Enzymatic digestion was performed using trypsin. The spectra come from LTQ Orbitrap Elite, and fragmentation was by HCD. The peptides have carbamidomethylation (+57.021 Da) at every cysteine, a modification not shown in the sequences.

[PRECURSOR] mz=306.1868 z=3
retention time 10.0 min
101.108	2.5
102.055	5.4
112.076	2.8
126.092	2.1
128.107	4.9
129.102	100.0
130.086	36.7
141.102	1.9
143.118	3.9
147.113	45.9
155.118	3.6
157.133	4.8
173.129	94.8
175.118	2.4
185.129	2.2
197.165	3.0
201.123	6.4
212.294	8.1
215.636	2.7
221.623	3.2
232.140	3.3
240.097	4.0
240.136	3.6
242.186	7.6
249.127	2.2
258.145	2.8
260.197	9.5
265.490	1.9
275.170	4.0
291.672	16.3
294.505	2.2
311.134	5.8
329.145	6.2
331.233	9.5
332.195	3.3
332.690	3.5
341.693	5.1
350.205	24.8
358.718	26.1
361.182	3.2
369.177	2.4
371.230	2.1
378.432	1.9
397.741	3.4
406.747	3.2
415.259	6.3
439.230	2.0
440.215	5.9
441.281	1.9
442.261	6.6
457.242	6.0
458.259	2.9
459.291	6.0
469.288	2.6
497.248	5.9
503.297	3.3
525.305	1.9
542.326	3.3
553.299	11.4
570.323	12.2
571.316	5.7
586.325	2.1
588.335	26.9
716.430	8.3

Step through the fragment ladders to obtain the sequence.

The precursor ion at m/z 306.1868 carries charge 3+, so its neutral mass is 915.539 Da.

y series, read from the C-terminus, starting from water plus a proton (19.018):
y1 147.113: +128.095 = K
y2 260.197: +113.084 = L/I
y3 331.233: +71.036 = A
y4 459.291: +128.058 = Q
y5 588.335: +129.044 = E
y6 716.430: +128.095 = K
Last y -> MH+ (whole peptide): 200.12 = a gap (could be L/I + S, or T + V, in either order)

b series from the N-terminal end, starting value H+ (1.007):
b2 201.123: +200.116 = a gap (could be L/I + S, or T + V, in either order)
b4 458.259: +257.136 = a gap (could be A + W, or E + K, or R + T, in either order)
b5 586.325: +128.066 = Q
Whole peptide (MH+, less water) minus the last b ion: 312.21 = a gap consistent with R + R

Reading, N- to C-terminus: <200.116>KEQALK (unresolved stretches are given as masses). L stands for leucine or isoleucine, which have the same mass.

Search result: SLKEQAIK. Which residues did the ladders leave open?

The gap of 200.116 is SL, calculated 200.116.
Peptide mass: 915.539 Da (calculated).

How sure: 0.99
Interpreted peaks: 101.108 [K immonium] | 102.055 [E immonium] | 129.102 [y1-H2O] | 130.086 [y1-NH3] | 147.113 [y1] | 157.133 [int. AI-CO] | 173.129 [a2] | 185.129 [int. AI] | 201.123 [b2] | 240.136 [int. KE-H2O] | 242.186 [y2-H2O] | 258.145 [int. KE] | 260.197 [y2] | 311.134 [int. EQA-H2O] | 329.145 [int. EQA] | 331.233 [y3] | 350.205 [y6-NH3++] | 358.718 [y6++] | 371.230 [int. LKE] | 406.747 [y7-NH3++] | 415.259 [y7++] | 441.281 [y4-H2O] | 442.261 [y4-NH3] | 457.242 [int. KEQA] | 458.259 [b4] | 459.291 [y4] | 570.323 [y5-H2O] | 586.325 [b5] | 588.335 [y5] | 716.430 [y6]